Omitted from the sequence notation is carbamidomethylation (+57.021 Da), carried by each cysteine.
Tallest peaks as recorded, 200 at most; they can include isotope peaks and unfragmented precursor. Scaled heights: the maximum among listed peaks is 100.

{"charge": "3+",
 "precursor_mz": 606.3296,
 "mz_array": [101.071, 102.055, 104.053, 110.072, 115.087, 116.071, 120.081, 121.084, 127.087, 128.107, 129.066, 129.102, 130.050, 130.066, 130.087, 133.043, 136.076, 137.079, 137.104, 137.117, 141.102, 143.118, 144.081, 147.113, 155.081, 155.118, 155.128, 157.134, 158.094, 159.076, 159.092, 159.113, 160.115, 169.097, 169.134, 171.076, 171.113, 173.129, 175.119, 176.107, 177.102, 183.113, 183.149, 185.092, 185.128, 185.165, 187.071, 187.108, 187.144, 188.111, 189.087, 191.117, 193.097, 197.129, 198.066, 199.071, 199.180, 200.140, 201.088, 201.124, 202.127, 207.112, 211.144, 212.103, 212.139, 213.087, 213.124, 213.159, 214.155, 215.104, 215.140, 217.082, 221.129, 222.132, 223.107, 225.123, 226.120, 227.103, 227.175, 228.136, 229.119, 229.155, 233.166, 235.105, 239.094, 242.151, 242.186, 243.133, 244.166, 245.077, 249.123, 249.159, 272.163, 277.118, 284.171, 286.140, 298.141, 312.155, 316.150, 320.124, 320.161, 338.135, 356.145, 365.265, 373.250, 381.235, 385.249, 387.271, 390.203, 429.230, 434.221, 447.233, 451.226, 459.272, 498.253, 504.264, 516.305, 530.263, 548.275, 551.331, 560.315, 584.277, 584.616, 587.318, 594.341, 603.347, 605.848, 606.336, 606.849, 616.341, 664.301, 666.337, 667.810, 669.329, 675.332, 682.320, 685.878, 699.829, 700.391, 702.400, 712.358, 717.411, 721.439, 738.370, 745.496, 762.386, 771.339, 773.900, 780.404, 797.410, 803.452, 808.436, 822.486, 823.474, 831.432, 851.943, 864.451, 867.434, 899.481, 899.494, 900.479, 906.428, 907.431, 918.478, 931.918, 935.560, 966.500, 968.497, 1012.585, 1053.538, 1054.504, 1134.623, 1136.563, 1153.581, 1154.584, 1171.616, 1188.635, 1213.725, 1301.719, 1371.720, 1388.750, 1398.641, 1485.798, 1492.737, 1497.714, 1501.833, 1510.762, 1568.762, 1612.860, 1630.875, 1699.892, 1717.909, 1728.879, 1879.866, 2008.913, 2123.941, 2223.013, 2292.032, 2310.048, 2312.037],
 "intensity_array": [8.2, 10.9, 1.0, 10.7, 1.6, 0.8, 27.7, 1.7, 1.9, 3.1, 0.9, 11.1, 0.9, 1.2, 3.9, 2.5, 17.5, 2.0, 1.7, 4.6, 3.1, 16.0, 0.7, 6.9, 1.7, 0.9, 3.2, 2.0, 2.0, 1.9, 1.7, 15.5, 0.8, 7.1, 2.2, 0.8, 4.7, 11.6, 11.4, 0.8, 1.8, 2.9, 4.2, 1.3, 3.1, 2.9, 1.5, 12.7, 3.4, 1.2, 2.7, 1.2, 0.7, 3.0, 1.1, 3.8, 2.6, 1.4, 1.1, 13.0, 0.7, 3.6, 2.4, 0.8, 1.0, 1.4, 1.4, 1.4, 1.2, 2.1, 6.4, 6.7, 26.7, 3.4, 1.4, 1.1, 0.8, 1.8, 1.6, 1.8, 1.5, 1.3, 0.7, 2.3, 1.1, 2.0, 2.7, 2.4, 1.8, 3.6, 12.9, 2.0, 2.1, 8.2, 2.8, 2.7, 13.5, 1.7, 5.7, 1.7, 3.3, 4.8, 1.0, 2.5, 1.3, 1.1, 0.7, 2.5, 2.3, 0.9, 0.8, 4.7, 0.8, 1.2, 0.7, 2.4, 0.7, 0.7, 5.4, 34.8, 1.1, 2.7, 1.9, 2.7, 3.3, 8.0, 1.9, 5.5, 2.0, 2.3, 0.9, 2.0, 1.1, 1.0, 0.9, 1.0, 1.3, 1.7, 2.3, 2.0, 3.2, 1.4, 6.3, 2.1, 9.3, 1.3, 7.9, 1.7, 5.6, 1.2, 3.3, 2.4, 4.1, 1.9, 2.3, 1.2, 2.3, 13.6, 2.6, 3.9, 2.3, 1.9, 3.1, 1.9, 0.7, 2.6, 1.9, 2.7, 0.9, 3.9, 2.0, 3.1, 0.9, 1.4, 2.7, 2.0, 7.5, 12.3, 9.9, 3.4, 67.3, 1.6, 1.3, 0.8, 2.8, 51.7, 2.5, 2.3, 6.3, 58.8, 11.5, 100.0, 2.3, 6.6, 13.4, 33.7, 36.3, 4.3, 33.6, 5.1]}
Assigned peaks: 175.119 [y_1], 387.271 [y_3], 603.347 [y_5], 1188.635 [y_10], 1301.719 [y_11], 1388.750 [y_12], 1501.833 [y_13], 1630.875 [y_14], 1717.909 [y_15], 187.108 [b_2], 316.150 [b_3], 429.230 [b_4], 899.494 [b_8], 158.094 [y_1-NH3], 1171.616 [y_10-NH3], 1371.720 [y_12-NH3], 685.878 [y_12-H2O++], 1612.860 [y_14-H2O], 1699.892 [y_15-H2O], 169.097 [b_2-H2O], 298.141 [b_3-H2O], 498.253 [b_5-H2O], 159.113 [a_2], 173.129 [internal IS-CO], 183.113 [internal IS-H2O], 185.165 [internal VL-CO], 189.087 [internal SE-CO], 199.071 [internal SE-H2O], 200.140 [internal LN-CO], 201.124 [internal IS], 213.159 [internal VL], 215.140 [internal EI-CO], 217.082 [internal SE], 225.123 [internal EI-H2O], 228.136 [internal LN], 229.119 [internal EV], 243.133 [internal EI], 102.055 [imm E], 160.115 [a_2 M+1], 188.111 [b_2 M+1], 202.127 [internal IS M+1]
Best hit: VSEISLNRDTVSEVLR, confident
Modifications: none | Calculated mass: 1815.9690 Da | Protein match: Bromodomain adjacent to zinc finger domain 2A (BAZ2A, A0A8V1A3T5) | Location: 861-876 | Measured neutral mass: 1815.967 Da

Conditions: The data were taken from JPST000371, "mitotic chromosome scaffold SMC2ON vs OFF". Sample organism: Gallus gallus. Digestion enzyme: trypsin. Analysis was carried out on LTQ Orbitrap Velos.